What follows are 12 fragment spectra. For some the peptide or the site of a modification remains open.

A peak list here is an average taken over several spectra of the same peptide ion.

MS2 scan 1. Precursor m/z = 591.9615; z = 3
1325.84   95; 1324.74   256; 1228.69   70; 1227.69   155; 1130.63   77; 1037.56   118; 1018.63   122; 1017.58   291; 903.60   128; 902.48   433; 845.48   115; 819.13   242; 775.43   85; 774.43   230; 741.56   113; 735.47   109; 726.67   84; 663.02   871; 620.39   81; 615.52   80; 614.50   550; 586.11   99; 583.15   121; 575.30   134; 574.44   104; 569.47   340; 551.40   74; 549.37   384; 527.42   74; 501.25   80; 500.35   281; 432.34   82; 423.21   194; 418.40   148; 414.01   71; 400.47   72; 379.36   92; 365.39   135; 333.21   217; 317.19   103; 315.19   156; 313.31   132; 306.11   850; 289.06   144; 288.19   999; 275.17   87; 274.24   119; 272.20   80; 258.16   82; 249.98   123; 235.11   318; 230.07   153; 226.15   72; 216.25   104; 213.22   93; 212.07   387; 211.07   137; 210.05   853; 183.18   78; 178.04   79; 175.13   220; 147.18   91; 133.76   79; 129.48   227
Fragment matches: 175.13 -> y1+ | 235.11 -> b2+ | 274.24 -> b5++ | 288.19 -> y2+ | 379.36 -> b7++ | 423.21 -> y7++ | 432.34 -> b4-H2O+ | 500.35 -> y4+ | 501.25 -> y4+ M+1 | 586.11 -> precursor-H2O+++ | 614.50 -> y5+ or y11++ | 663.02 -> y12++ | 774.43 -> y6+ | 775.43 -> y6+ M+1 | 819.13 -> y15++ | 845.48 -> y7+ | 902.48 -> y8+ | 903.60 -> y8+ M+1 | 1017.58 -> y9+ | 1018.63 -> y9+ M+1 | 1130.63 -> y10+ | 1227.69 -> y11+ | 1228.69 -> y11+ M+1 | 1324.74 -> y12+ | 1325.84 -> y12+ M+1
Possible peptides: {"HPSKPPLDGAC(cam)NPDLR": "near certain"}
Residues the ladder does not order: S3-K4, C11-N12, P13-D14

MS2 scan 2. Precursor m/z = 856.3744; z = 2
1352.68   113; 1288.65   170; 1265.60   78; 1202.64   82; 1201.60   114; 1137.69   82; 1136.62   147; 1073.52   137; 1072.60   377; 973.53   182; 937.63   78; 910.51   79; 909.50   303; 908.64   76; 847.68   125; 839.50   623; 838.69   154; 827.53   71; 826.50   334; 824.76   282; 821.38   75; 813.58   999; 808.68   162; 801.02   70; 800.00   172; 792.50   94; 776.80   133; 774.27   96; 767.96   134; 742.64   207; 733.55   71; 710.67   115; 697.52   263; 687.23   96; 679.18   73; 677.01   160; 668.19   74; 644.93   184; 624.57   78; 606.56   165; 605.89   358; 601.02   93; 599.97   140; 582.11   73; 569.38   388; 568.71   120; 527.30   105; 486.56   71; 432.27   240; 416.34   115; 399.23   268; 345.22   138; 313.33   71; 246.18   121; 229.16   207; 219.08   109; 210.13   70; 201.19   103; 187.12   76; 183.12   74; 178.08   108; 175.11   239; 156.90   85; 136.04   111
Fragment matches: 136.04 -> imm. Y | 175.11 -> y1+ | 201.19 -> a2+ | 229.16 -> b2+ | 246.18 -> y2+ | 345.22 -> y3+ | 432.27 -> y4+ | 569.38 -> y5+ | 624.57 -> y10-H2O++ | 677.01 -> y11++ | 697.52 -> y6+ | 733.55 -> y12-H2O++ | 742.64 -> y12++ | 800.00 -> y13++ | 826.50 -> y7+ | 827.53 -> y7+ M+1 | 847.68 -> precursor-H2O++ | 973.53 -> y8+ | 1136.62 -> y9+ | 1137.69 -> y9+ M+1 | 1265.60 -> y10+ | 1352.68 -> y11+
Possible peptides: {"IDMSEYM(ox)EQHSVAR": "near certain"}
Residues the ladder does not order: none

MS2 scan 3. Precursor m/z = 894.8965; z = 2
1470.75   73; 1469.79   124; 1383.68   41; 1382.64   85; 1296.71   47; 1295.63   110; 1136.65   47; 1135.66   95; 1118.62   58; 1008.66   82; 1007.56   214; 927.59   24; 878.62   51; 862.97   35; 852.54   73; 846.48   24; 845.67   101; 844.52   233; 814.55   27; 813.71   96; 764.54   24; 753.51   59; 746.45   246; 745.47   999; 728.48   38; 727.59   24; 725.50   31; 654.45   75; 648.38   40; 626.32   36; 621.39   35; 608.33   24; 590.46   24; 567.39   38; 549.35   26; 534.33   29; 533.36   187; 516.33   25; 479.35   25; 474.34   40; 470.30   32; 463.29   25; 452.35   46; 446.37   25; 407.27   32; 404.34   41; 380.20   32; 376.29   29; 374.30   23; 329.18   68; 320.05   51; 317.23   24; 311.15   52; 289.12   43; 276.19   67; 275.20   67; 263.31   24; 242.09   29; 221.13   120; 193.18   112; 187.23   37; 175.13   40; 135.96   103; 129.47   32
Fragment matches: 135.96 -> imm. Y | 175.13 -> y1+ | 193.18 -> a2+ | 221.13 -> b2+ | 407.27 -> b4+ | 516.33 -> y4-NH3+ | 533.36 -> y4+ | 534.33 -> y4+ M+1 | 626.32 -> a6+ | 648.38 -> y5+ | 654.45 -> b6+ | 728.48 -> y6-NH3+ | 745.47 -> y6+ | 746.45 -> y6+ M+1 | 844.52 -> y7+ | 845.67 -> y7+ M+1 | 927.59 -> b8-H2O+ | 1007.56 -> y8+ | 1008.66 -> y8+ M+1 | 1118.62 -> y9-NH3+ | 1135.66 -> y9+ | 1136.65 -> y9+ M+1 | 1295.63 -> y10+ | 1296.71 -> y10+ M+1 | 1382.64 -> y11+ | 1383.68 -> y11+ M+1 | 1469.79 -> y12+ | 1470.75 -> y12+ M+1
Possible peptides: {"GYVSSC(cam)QYVPDQETR": "near certain"}
Protein's organism: Zea mays; Residues the ladder does not order: G1-Y2, Q12-T14

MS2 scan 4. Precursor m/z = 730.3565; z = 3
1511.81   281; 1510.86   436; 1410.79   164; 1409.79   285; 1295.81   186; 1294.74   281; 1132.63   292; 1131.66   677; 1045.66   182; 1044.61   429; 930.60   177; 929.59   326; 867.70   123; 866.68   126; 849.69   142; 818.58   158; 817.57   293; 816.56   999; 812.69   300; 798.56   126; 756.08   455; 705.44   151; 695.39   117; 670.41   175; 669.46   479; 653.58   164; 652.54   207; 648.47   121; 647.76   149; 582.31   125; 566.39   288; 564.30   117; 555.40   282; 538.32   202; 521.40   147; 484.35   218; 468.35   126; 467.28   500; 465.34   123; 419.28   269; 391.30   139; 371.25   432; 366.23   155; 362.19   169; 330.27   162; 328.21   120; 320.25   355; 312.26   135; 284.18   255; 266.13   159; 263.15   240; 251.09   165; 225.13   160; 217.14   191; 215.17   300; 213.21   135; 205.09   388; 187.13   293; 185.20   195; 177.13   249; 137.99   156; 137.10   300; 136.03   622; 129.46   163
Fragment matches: 136.03 -> imm. Y | 177.13 -> a2+ | 187.13 -> b2-H2O+ | 205.09 -> b2+ | 284.18 -> y2+ | 371.25 -> y3+ | 467.28 -> b4+ | 468.35 -> b4+ M+1 | 484.35 -> y4+ | 538.32 -> a5+ or y5-NH3+ | 555.40 -> y5+ | 564.30 -> b10-H2O++ | 566.39 -> b5+ or y10++ | 647.76 -> y11++ | 669.46 -> y6+ | 670.41 -> y6+ M+1 | 705.44 -> y12++ | 756.08 -> y13++ | 798.56 -> y7-H2O+ | 812.69 -> y14++ | 816.56 -> y7+ | 817.57 -> y7+ M+1 | 929.59 -> y8+ | 930.60 -> y8+ M+1 | 1044.61 -> y9+ | 1045.66 -> y9+ M+1 | 1131.66 -> y10+ | 1132.63 -> y10+ M+1 | 1294.74 -> y11+ | 1295.81 -> y11+ M+1 | 1409.79 -> y12+ | 1410.79 -> y12+ M+1 | 1510.86 -> y13+ | 1511.81 -> y13+ M+1
Possible peptides: {"FGFDVITDYSDIFNALSHK": "near certain"}
Residues the ladder does not order: F1-G2, F3-D4, H18-K19

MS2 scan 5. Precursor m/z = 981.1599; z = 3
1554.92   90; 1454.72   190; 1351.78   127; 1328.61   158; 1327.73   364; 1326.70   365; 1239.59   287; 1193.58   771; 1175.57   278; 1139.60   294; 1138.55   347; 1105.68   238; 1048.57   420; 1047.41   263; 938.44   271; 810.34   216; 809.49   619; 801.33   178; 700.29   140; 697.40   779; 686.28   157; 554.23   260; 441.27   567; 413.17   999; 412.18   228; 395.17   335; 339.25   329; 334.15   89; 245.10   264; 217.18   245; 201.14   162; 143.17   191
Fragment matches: 143.17 -> a2+ or b3++ | 217.18 -> y2-NH3+ | 413.17 -> a5+ | 441.27 -> b5+ | 686.28 -> b13-H2O++ or b13-NH3++ | 809.49 -> y7+ | 810.34 -> y7+ M+1 | 938.44 -> y8+ | 1138.55 -> y10+ | 1139.60 -> y10+ M+1 | 1193.58 -> y21-H2O++ | 1239.59 -> y11+ | 1326.70 -> y12+ | 1327.73 -> y12+ M+1 | 1454.72 -> y13+
Possible peptides: {"GLNGVPDIVEC(cam)SFVQSTVTELPFFASK": "very likely"}
Residues the ladder does not order: G1-V5, P6-V14, V18-T19, L21-K27

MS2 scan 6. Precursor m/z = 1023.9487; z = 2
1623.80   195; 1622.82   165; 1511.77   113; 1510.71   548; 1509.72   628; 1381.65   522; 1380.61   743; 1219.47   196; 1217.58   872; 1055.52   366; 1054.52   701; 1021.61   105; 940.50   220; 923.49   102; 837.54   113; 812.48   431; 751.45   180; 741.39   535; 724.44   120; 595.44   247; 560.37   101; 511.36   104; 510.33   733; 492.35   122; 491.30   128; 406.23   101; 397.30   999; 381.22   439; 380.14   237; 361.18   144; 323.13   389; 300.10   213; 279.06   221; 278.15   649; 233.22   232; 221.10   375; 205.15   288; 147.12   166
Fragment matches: 147.12 -> y1+ | 221.10 -> b2+ | 278.15 -> b3+ | 381.22 -> y3+ | 397.30 -> a4+ | 510.33 -> y4+ | 511.36 -> y4+ M+1 | 724.44 -> y6-NH3+ | 741.39 -> y6+ | 812.48 -> y7+ | 923.49 -> y8-NH3+ | 940.50 -> y8+ | 1054.52 -> y9+ | 1055.52 -> y9+ M+1 | 1217.58 -> y10+ | 1380.61 -> y11+ | 1381.65 -> y11+ M+1 | 1509.72 -> y12+ | 1510.71 -> y12+ M+1 | 1622.82 -> y13+ | 1623.80 -> y13+ M+1
Possible peptides: {"GYGFIEYYNQAC(cam)AEYAK": "near certain"}
Residues the ladder does not order: G1-Y2, C12-A13, Y15-A16

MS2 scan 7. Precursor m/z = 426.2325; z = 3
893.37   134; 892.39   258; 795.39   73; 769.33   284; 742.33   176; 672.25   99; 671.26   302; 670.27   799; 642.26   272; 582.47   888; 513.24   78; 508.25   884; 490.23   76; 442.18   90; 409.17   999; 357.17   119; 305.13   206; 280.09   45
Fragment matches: 305.13 -> y2-NH3+ | 357.17 -> a3+ | 409.17 -> y3+ | 490.23 -> y4-H2O+ | 508.25 -> y4+ | 582.47 -> y10++ | 642.26 -> a6+ | 670.27 -> b6+ | 671.26 -> b6+ M+1 | 769.33 -> b7+ | 795.39 -> y7+ | 892.39 -> y8+ | 893.37 -> y8+ M+1
Possible peptides: {"IDRPMGVVSFR": "near certain"}
Residues the ladder does not order: D2-R3, M5-G6, S9-R11

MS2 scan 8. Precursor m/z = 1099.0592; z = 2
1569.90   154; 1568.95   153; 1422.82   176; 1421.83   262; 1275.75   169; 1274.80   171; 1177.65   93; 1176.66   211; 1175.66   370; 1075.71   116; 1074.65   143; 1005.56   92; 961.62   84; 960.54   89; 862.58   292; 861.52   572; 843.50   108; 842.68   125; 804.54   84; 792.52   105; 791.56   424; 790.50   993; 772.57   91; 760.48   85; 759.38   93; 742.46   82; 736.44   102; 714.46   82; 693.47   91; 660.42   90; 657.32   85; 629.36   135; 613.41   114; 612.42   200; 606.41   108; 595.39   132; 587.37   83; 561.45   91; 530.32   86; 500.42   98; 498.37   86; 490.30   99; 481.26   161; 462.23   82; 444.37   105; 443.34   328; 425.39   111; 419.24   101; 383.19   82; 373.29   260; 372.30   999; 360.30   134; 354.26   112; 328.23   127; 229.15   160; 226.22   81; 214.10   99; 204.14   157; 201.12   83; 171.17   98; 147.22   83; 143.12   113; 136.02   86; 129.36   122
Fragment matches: 136.02 -> imm. Y | 143.12 -> a2+ | 147.22 -> y1+ | 171.17 -> b2+ | 204.14 -> y2+ | 354.26 -> y4-H2O+ | 372.30 -> y4+ | 373.29 -> y4+ M+1 | 425.39 -> y5-H2O+ | 443.34 -> y5+ | 444.37 -> y5+ M+1 | 481.26 -> b5-NH3+ | 498.37 -> b5+ | 606.41 -> y6+ | 612.42 -> b6-NH3+ | 629.36 -> b6+ | 693.47 -> y7+ | 759.38 -> b7-NH3+ | 790.50 -> y8+ | 791.56 -> y8+ M+1 | 861.52 -> y9+ | 862.58 -> y9+ M+1 | 960.54 -> y10+ | 1005.56 -> b9-NH3+ | 1074.65 -> y11+ | 1075.71 -> y11+ M+1 | 1175.66 -> y12+ | 1176.66 -> y12+ M+1 | 1274.80 -> y13+ | 1275.75 -> y13+ M+1 | 1421.83 -> y14+ | 1422.82 -> y14+ M+1 | 1568.95 -> y15+ | 1569.90 -> y15+ M+1
Possible peptides: {"GIVNNMFFVTNVAPSYAPAGK": "near certain"}
Residues the ladder does not order: G1-I2, V3-N5, P18-A19

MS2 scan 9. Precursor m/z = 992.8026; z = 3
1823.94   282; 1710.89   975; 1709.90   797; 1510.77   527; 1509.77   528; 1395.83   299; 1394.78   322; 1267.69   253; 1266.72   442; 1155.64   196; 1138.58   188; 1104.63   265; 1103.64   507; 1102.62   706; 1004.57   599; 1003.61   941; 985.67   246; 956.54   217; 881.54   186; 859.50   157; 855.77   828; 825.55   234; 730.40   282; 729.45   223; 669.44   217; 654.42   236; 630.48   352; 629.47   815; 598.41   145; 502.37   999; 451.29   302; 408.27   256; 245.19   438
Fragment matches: 451.29 -> b4-H2O+ | 502.37 -> y8++ | 629.47 -> y5+ | 630.48 -> y5+ M+1 | 855.77 -> y14++ | 985.67 -> y8-H2O+ | 1003.61 -> y8+ | 1004.57 -> y8+ M+1 | 1102.62 -> y9+ | 1103.64 -> y9+ M+1 | 1394.78 -> y11+ | 1395.83 -> y11+ M+1 | 1509.77 -> y12+ | 1510.77 -> y12+ M+1 | 1709.90 -> y14+ | 1710.89 -> y14+ M+1
Possible peptides: {"FFSSQSNNELISLDEYVENMKPEQK": "very likely"}
Residues the ladder does not order: F1-I11, S12-L13, E15-Y16, E18-M20, K21-K25

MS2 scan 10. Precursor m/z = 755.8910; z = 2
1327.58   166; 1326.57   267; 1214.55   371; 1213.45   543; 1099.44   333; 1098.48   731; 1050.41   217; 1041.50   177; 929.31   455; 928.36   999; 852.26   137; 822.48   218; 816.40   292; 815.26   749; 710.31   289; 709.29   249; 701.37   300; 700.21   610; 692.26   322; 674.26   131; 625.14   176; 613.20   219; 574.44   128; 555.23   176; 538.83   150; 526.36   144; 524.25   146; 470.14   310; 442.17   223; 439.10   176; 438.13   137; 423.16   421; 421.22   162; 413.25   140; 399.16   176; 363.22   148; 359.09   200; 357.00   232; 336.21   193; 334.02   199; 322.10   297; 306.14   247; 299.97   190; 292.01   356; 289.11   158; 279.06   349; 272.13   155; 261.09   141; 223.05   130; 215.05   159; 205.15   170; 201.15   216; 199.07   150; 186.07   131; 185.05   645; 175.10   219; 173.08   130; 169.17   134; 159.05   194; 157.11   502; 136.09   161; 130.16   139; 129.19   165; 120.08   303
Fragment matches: 136.09 -> imm. Y | 157.11 -> a2+ | 175.10 -> y1+ | 185.05 -> b2+ | 363.22 -> y3+ | 413.25 -> b4+ | 442.17 -> a5+ | 470.14 -> b5+ | 555.23 -> a6+ | 613.20 -> y5+ | 700.21 -> y6+ | 701.37 -> y6+ M+1 | 815.26 -> y7+ | 816.40 -> y7+ M+1 | 928.36 -> y8+ | 929.31 -> y8+ M+1 | 1041.50 -> y9+ | 1098.48 -> y10+ | 1099.44 -> y10+ M+1 | 1213.45 -> y11+ | 1214.55 -> y11+ M+1 | 1326.57 -> y12+ | 1327.58 -> y12+ M+1
Possible peptides: {"IALDGLLDSSYSTR": "near certain"}
Residues the ladder does not order: I1-A2, S10-Y11, S12-T13

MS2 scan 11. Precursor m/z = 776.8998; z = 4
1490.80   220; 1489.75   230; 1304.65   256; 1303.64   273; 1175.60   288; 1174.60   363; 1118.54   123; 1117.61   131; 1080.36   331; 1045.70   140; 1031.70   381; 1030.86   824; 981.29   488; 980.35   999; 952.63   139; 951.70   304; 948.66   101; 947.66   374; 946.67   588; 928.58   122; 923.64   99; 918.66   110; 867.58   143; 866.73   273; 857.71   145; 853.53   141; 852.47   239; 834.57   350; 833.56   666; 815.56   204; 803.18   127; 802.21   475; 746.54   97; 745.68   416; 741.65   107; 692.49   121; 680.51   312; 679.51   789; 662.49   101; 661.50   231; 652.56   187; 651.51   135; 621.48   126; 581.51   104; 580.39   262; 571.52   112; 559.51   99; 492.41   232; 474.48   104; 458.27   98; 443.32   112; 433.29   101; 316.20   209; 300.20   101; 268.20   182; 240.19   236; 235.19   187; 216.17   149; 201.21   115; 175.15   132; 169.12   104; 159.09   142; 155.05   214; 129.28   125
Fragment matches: 159.09 -> imm. W | 175.15 -> y1+ | 235.19 -> b2+ | 316.20 -> b3-H2O+ | 433.29 -> b4+ | 492.41 -> y4+ | 559.51 -> y9++ | 580.39 -> b5+ | 581.51 -> b5+ M+1 | 621.48 -> y5+ | 651.51 -> a6+ | 652.56 -> y11++ | 661.50 -> b6-H2O+ | 662.49 -> b6-H2O+ M+1 | 679.51 -> b6+ | 680.51 -> b6+ M+1 | 692.49 -> y6+ | 745.68 -> y12++ | 802.21 -> y13++ | 815.56 -> b8-H2O+ | 833.56 -> b8+ | 834.57 -> b8+ M+1 | 852.47 -> y7+ | 853.53 -> y7+ M+1 | 866.73 -> y14++ | 928.58 -> b9-H2O+ or b26+++ | 946.67 -> b9+ | 947.66 -> b9+ M+1 | 951.70 -> y16++ | 980.35 -> y17++ or y8+ | 1030.86 -> y18++ | 1045.70 -> b10+ | 1080.36 -> y19++ | 1117.61 -> y9+ | 1174.60 -> y10+ | 1175.60 -> y10+ M+1 | 1303.64 -> y11+ | 1304.65 -> y11+ M+1 | 1489.75 -> y12+ | 1490.80 -> y12+ M+1
Possible peptides: {"HPVVFVPGIVTGGLELWEGHQC(cam)AEGLFR": "near certain"}
Residues the ladder does not order: H1-P2, P7-G8, T11-G12, G13-L14, H20-Q21, G25-F27

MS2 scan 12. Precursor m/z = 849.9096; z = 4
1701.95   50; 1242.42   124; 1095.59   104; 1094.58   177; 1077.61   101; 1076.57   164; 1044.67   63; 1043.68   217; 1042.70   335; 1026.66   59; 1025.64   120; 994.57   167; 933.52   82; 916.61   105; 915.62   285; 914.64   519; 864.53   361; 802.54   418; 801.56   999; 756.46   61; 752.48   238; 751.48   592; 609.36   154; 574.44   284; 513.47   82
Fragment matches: 609.36 -> b5+ | 751.48 -> b7+ | 752.48 -> b7+ M+1 | 801.56 -> y7+ | 802.54 -> y7+ M+1 | 864.53 -> b8+ | 914.64 -> y8+ | 1025.64 -> y9-NH3+ | 1026.66 -> y9-NH3+ M+1 | 1042.70 -> y9+ | 1043.68 -> y9+ M+1 | 1076.57 -> b10-H2O+ | 1094.58 -> b10+ | 1095.59 -> b10+ M+1 | 1242.42 -> b22++ | 1701.95 -> y15+
Possible peptides: {"HNDELAALETWDN(deam)GKPYEQAAQIEVPMVAR": "likely", "HNDELAALETWDNGKPYEQAAQ(deam)IEVPMVAR": "long shot"}
The site of the modification is ambiguous.

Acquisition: Sample origin: Zea mays. Precursors were fragmented using HCD. Fragment m/z values are accurate only to about 0.5.